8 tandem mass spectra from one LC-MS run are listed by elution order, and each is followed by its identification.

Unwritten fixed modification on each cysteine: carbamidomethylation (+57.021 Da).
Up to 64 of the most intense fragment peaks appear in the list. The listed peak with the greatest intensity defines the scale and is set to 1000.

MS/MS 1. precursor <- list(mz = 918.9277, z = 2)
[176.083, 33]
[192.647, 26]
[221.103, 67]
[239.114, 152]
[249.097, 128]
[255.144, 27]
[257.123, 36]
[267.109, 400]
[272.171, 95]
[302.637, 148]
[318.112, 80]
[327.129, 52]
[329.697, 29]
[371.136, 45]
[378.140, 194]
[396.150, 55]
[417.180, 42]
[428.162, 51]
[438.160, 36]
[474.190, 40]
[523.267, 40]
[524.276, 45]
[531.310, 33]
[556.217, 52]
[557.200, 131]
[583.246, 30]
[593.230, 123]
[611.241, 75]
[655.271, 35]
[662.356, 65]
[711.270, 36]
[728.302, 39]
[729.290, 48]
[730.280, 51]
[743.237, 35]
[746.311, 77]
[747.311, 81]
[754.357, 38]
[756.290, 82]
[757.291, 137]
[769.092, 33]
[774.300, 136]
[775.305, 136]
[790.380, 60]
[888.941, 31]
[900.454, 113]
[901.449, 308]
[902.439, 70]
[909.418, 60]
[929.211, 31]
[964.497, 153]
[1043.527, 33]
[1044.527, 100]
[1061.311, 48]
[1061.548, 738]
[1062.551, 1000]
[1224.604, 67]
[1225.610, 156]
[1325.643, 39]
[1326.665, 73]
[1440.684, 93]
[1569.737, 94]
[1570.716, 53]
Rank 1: HEENTYPPSTGVGGHPR picked at isotope +2 (confidence 99%)
Backbone bonds with an ion: 8 of 16
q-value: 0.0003
Protein match: Expressed conserved protein (EmuJ_000170100, A0A087VZT3)
Protein positions: 60-76
Species: Echinococcus multilocularis
Identified fragments: 239.114 a2, 249.097 b2-H2O, 255.144 y2-NH3, 267.109 b2, 272.171 y2, 378.140 b3-H2O, 396.150 b3, 523.267 y5, 583.246 a5, 593.230 b5-H2O, 611.241 b5, 746.311 a6, 747.311 a6 isotope, 756.290 b6-H2O, 757.291 b6-H2O isotope, 774.300 b6, 775.305 b6 isotope, 909.418 precursor-NH3++, 964.497 y10, 1043.527 y11-H2O, 1044.527 y11-NH3, 1061.548 y11, 1062.551 y11 isotope, 1224.604 y12, 1225.610 y12 isotope, 1325.643 y13

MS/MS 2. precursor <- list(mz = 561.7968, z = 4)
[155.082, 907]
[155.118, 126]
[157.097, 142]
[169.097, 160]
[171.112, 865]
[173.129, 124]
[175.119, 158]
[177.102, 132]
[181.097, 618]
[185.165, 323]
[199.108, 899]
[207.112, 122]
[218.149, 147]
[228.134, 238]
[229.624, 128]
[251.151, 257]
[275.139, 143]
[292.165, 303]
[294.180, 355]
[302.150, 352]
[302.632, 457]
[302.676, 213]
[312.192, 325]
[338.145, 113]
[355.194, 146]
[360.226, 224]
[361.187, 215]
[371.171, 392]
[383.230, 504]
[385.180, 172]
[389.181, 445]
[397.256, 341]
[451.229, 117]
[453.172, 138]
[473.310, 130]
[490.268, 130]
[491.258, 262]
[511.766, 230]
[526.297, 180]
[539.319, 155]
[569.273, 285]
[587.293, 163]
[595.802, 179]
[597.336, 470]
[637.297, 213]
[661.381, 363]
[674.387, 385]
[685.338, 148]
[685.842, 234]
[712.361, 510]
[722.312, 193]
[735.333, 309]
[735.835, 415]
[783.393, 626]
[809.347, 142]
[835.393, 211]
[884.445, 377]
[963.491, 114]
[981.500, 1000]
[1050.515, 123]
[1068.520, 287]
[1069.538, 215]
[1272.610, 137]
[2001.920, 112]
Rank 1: YKPTIAPTPGFSPTADAEHLK picked at isotope +3 (confidence 99%)
Backbone bonds with an ion: 13 of 20
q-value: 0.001
Protein match: Annexin (EmuJ_000925300, A0A068YE52)
Protein positions: 34-54
Species: Echinococcus multilocularis
Identified fragments: 275.139 b2-NH3, 292.165 b2, 294.180 int(PTI-H2O), 302.150 int(PGF), 312.192 int(PTI), 338.145 int(AEH), 383.230 int(PTIA), 389.181 int(PGFS), 397.256 y3, 451.229 int(AEHL), 453.172 int(DAEH), 490.268 b4, 491.258 y9++, 526.297 y4, 597.336 y5, 674.387 b6, 685.338 y13++, 685.842 y13++ isotope, 712.361 y6, 783.393 y7, 884.445 y8, 963.491 y9-H2O, 981.500 y9, 1050.515 y10-H2O, 1068.520 y10, 1272.610 y12

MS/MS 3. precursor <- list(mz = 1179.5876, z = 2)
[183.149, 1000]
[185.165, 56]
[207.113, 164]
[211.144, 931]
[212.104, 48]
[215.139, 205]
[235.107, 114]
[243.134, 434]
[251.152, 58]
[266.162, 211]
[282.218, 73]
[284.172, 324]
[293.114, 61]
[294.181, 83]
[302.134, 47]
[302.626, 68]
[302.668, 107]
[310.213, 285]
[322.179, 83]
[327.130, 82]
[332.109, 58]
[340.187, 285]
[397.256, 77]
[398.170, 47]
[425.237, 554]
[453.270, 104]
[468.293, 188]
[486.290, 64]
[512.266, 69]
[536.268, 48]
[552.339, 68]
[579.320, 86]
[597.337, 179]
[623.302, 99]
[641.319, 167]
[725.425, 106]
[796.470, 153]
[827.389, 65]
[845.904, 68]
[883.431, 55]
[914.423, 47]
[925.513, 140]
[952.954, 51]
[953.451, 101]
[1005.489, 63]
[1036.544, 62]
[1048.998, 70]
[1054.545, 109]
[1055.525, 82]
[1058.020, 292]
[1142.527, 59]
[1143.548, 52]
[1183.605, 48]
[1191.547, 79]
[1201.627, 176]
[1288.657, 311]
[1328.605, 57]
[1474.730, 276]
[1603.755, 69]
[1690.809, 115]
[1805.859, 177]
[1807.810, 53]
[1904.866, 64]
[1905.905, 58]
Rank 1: IEPIVDSEWSFEEAKEALHK picked at isotope +1 (confidence 99%)
Backbone bonds with an ion: 17 of 19
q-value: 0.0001
Protein match: Synaptic vesicle membrane protein VAT 1 (EmuJ_000935200, A0A068YH49)
Protein positions: 366-385
Species: Echinococcus multilocularis
Identified fragments: 183.149 int(PI-CO), 207.113 int(SF-CO), 211.144 int(PI), 215.139 a2, 235.107 int(SF), 243.134 b2, 251.152 int(LH), 266.162 y2-H2O, 284.172 y2, 302.134 int(VDS), 310.213 int(PIV), 322.179 b3-H2O, 332.109 int(DSE), 340.187 b3, 397.256 y3, 425.237 int(PIVD), 453.270 b4, 468.293 y4, 552.339 b5, 579.320 y5-H2O, 597.337 y5, 641.319 int(PIVDSE), 725.425 y6, 796.470 y7, 845.904 y14++, 883.431 b8, 925.513 y8, 952.954 y16++, 953.451 y16++ isotope, 1036.544 y9-H2O, 1054.545 y9, 1058.020 y18++, 1183.605 y10-H2O, 1201.627 y10, 1288.657 y11, 1474.730 y12, 1603.755 y13, 1690.809 y14, 1805.859 y15

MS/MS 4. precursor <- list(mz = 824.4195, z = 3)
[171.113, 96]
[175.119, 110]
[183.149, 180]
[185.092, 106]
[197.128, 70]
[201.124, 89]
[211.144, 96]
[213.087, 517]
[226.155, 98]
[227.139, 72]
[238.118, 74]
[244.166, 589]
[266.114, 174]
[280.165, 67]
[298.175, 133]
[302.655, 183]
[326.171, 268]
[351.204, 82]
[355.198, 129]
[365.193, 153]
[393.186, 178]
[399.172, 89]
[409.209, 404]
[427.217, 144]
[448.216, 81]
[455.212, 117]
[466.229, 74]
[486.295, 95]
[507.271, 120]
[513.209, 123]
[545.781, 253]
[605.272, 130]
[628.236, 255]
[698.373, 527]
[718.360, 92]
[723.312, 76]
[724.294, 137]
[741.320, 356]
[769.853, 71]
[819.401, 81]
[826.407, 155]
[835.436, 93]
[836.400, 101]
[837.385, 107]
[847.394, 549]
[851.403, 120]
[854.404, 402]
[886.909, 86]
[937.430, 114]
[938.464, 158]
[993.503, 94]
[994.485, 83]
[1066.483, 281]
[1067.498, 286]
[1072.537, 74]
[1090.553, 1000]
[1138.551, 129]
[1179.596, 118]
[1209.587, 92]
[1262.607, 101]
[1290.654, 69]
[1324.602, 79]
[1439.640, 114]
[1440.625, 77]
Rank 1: LPDWNDIPDITVPSAHPDLEPK picked at isotope +2 (confidence 98%)
Backbone bonds with an ion: 11 of 21
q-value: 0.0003
Protein match: Actin protein 10 (EmuJ_000151250, A0A087VZQ1)
Protein positions: 385-406
Species: Echinococcus multilocularis
Identified fragments: 183.149 a2, 185.092 int(PS), 197.128 int(VP), 201.124 int(TV), 211.144 b2, 213.087 int(PD), 226.155 y2-H2O, 227.139 y2-NH3, 244.166 y2, 298.175 a3, 326.171 b3, 355.198 y3-H2O, 393.186 int(PSAH), 427.217 int(PDIT), 455.212 int(PDLE), 486.295 y4, 513.209 int(PDWN), 545.781 y10++, 605.272 int(PSAHPD), 628.236 int(PDWND), 698.373 y6, 723.312 b6-H2O, 724.294 b6-NH3, 741.320 b6, 826.407 a7, 835.436 y7, 836.400 b7-H2O, 837.385 b7-NH3, 854.404 b7, 993.503 y9, 1066.483 b9, 1072.537 y19++, 1090.553 y10, 1262.607 b11-H2O

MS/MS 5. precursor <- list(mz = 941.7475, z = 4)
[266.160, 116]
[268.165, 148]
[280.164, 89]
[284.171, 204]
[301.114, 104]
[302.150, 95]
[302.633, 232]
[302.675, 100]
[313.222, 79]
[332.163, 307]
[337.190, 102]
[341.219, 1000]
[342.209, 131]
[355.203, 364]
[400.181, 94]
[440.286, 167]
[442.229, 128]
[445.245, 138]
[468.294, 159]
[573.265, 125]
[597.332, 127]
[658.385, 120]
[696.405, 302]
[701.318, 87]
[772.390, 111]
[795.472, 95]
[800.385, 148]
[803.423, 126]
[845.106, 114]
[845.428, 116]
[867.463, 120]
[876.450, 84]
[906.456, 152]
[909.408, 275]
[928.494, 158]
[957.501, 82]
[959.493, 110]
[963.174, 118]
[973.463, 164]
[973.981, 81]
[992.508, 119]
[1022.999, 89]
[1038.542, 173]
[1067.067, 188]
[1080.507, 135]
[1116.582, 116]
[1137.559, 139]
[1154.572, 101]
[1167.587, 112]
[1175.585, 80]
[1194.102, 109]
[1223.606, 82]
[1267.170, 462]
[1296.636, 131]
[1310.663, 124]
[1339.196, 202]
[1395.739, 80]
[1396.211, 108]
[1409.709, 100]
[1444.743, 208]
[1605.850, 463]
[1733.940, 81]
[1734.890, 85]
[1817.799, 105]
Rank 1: NILVEGYSPLGSPGFVGDQVKPVLEEENVVEIAHK picked at isotope +1 (confidence 99%)
Backbone bonds with an ion: 21 of 34
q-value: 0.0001
Protein match: Aldo keto reductase family 1 member B4 (EmuJ_000155600, A0A087W014)
Protein positions: 205-239
Species: Echinococcus multilocularis
Identified fragments: 266.160 y2-H2O, 268.165 int(PLG), 284.171 y2, 301.114 int(GDQ), 302.150 int(PGF), 313.222 a3, 341.219 b3, 355.203 y3, 400.181 int(VGDQ), 440.286 b4, 442.229 int(ENVV), 468.294 y4, 573.265 int(PGFVGD), 597.332 y5, 696.405 y6, 772.390 b7-NH3, 795.472 y7, 803.423 y14++, 845.106 y23+++, 867.463 y15++, 876.450 b8, 963.174 y27+++, 1038.542 y9, 1067.067 y19++, 1116.582 y20++, 1167.587 y10, 1267.170 y23++, 1296.636 y11, 1310.663 y24++, 1339.196 y25++, 1395.739 y26++, 1409.709 y12, 1605.850 y14, 1733.940 y15

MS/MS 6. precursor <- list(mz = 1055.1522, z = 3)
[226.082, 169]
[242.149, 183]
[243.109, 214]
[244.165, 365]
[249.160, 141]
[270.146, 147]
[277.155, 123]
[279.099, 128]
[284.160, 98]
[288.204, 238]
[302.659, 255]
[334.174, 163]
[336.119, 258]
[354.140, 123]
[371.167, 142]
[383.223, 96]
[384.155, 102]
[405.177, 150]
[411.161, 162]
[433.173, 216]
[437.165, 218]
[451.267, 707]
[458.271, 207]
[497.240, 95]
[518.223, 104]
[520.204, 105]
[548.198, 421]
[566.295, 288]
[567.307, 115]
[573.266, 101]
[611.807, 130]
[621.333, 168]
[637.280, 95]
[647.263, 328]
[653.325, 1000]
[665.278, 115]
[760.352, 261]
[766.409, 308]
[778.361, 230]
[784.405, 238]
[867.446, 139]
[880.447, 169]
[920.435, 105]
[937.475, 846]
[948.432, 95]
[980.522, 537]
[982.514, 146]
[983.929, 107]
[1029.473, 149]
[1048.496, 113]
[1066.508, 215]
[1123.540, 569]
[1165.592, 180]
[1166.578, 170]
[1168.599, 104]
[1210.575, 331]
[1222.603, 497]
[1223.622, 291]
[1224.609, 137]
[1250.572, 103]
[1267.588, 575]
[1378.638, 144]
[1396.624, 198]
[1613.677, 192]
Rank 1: ETGYDVLSTVIQNQGCEGSGEGNISDYIR picked at isotope +2 (confidence 99%)
Backbone bonds with an ion: 15 of 28
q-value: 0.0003
Protein match: Armadillo type fold (EmuJ_000222600, A0A087W110)
Protein positions: 227-255
Species: Echinococcus multilocularis
Identified fragments: 242.149 int(IQ), 243.109 int(QN), 249.160 int(YI-CO), 277.155 int(YI), 279.099 int(YD), 288.204 y2, 336.119 int(GYD), 371.167 int(QNQ), 433.173 b4-H2O, 437.165 int(TGYD), 451.267 y3, 548.198 b5-H2O, 566.295 y4, 637.280 a6, 647.263 b6-H2O, 653.325 y5, 665.278 b6, 760.352 b7-H2O, 766.409 y6, 778.361 b7, 880.447 y7, 920.435 y8-NH3, 937.475 y8, 948.432 b9-H2O, 983.929 y18-NH3++, 1048.496 precursor-H2O+++, 1066.508 y9, 1123.540 y10, 1210.575 y11, 1250.572 y12-NH3, 1267.588 y12, 1378.638 y13-H2O, 1396.624 y13, 1613.677 y15

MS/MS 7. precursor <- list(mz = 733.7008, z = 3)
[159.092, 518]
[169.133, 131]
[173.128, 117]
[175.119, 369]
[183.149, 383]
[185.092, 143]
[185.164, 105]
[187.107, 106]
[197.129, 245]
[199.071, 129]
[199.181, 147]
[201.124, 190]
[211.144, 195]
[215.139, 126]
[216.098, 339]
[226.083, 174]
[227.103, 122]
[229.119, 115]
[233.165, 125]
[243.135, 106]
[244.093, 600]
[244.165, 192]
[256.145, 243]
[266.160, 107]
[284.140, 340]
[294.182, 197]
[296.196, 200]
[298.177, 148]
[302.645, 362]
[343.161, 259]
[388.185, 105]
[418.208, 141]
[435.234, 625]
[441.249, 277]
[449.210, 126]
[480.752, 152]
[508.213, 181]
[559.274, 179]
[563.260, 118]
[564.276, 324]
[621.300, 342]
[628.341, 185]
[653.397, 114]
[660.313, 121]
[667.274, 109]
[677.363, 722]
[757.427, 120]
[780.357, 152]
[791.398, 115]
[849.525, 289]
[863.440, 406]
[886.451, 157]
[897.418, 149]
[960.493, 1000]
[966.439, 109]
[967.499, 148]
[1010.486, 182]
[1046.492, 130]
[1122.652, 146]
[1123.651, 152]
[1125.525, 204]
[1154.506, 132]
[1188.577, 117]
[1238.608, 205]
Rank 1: IPSGEHLFELDPWLEPYR picked at isotope +1 (confidence 95%)
Backbone bonds with an ion: 10 of 17
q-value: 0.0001
Protein match: 1,4-alpha-glucan branching enzyme (EmuJ_000239850, A0A087W1Q2)
Protein positions: 13-30
Species: Echinococcus multilocularis
Identified fragments: 159.092 immonium W, 175.119 y1, 183.149 a2, 185.092 int(PS), 201.124 int(LD-CO), 211.144 b2, 215.139 int(EL-CO), 227.103 int(EP), 229.119 int(LD), 243.135 int(EL), 256.145 int(PW-CO), 284.140 int(PW), 298.177 b3, 418.208 y3-NH3, 435.234 y3, 480.752 y7++, 508.213 int(PSGEH), 564.276 y4, 621.300 b6, 677.363 y5, 863.440 y6, 960.493 y7, 1010.486 b9, 1238.608 b11

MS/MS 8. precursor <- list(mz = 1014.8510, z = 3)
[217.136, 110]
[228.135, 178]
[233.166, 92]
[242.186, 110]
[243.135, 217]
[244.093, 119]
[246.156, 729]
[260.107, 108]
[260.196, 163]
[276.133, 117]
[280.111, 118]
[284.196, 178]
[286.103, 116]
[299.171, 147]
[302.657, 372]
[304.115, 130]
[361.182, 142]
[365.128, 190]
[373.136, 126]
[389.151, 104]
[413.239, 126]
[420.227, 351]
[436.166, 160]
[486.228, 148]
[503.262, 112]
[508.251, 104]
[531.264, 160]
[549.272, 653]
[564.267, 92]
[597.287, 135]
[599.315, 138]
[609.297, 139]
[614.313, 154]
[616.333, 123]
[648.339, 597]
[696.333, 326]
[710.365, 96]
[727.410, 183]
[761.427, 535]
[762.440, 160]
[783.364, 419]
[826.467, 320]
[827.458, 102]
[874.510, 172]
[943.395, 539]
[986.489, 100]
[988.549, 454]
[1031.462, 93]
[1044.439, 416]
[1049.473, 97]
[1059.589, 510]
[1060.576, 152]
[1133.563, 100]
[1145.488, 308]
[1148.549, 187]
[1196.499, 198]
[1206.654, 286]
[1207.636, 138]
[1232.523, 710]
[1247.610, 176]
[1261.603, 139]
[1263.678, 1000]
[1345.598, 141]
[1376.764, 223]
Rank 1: LKEENIVCFGAGESMIGFANLLVECLK picked at isotope +1 (confidence 90%)
Backbone bonds with an ion: 16 of 26
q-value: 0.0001
Protein match: Malic enzyme (EmuJ_001145700, A0A068YNF1)
Protein positions: 356-382
Species: Echinococcus multilocularis
Identified fragments: 228.135 int(NI), 242.186 b2, 244.093 int(EN), 260.107 int(VC), 260.196 y2, 276.133 int(FGA), 299.171 int(ANL), 365.128 int(CFG), 373.136 int(EEN), 389.151 int(VEC), 420.227 y3, 436.166 int(CFGA), 531.264 y4-H2O, 549.272 y4, 597.287 b5-NH3, 614.313 b5, 648.339 y5, 710.365 b6-NH3, 761.427 y6, 826.467 b7, 874.510 y7, 986.489 b8, 988.549 y8, 1059.589 y9, 1133.563 b9, 1206.654 y10, 1263.678 y11, 1376.764 y12

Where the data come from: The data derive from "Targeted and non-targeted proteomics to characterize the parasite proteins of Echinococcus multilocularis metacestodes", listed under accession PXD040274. The biological source of the sample is Echinococcus multilocularis. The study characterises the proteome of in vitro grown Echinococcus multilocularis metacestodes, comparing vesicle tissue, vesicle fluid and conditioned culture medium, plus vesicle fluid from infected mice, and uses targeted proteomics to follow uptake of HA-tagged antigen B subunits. Vesicle tissue lysed in 8 M urea, reduced, alkylated, short SDS-PAGE, lane cut into five slices, in-gel trypsin digestion; nanoLC C18 40-min gradient on Q Exactive, data-dependent top-10 label-free acquisition. Experimental condition: material: metacestode vesicle tissue; method: nanoLC C18, Q Exactive, data-dependent label-free. The proteins underwent trypsin digestion. Method used for fragmentation: HCD.